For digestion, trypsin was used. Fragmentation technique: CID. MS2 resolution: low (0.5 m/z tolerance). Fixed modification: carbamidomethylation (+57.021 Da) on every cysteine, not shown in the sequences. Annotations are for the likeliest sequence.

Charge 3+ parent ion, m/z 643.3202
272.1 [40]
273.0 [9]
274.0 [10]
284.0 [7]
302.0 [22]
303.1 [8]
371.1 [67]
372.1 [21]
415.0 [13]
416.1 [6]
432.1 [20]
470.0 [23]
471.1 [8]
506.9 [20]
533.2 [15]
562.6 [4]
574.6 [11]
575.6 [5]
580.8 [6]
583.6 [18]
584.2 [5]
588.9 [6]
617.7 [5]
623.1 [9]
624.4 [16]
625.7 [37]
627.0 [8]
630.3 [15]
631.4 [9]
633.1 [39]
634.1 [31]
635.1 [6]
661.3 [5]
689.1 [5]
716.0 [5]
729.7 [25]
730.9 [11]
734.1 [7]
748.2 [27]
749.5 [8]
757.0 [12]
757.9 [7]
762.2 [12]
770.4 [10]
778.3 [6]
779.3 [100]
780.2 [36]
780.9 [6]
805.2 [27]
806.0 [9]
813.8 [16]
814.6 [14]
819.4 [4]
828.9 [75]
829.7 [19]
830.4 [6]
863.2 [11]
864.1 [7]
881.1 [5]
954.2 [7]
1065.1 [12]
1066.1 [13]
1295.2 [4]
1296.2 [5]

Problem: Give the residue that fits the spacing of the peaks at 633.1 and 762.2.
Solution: Gap of 129.1 observed, consistent with residue mass 129.0 for glutamate (E).

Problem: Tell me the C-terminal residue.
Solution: Arginine [R].

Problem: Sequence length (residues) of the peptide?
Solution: The peptide has 16 residues.

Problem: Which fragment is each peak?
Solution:
272.1 → y2 +PR
371.1 → y3 +V
470.0 → y4 +V
633.1 → y5 +Y
762.2 → y6 +E
432.1 → y7++ +T
588.9 → y10++ +EAL
813.8 → y14++
302.0 → b2 +DW
415.0 → b3 +L
881.1 → b7
533.2 → b9++ +AL
583.6 → b10++ +T
729.7 → b12++ +EY
779.3 → b13++ +V
828.9 → b14++ +V
661.3 → y11-H2O++
748.2 → y13-H2O++
284.0 → b2-H2O
574.6 → b10-H2O++
770.4 → b13-H2O++
274.0 → a2
863.2 → b7-H2O or y7
372.1 → y3 M+1
471.1 → y4 M+1

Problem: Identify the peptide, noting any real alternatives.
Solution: DWLSSYEALTEYVVPR (prob. 99%)

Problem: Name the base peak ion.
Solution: m/z 779.3 is labelled b13++, which refers to the first 13 residues (DWLSSYEALTEYV), charge 2+.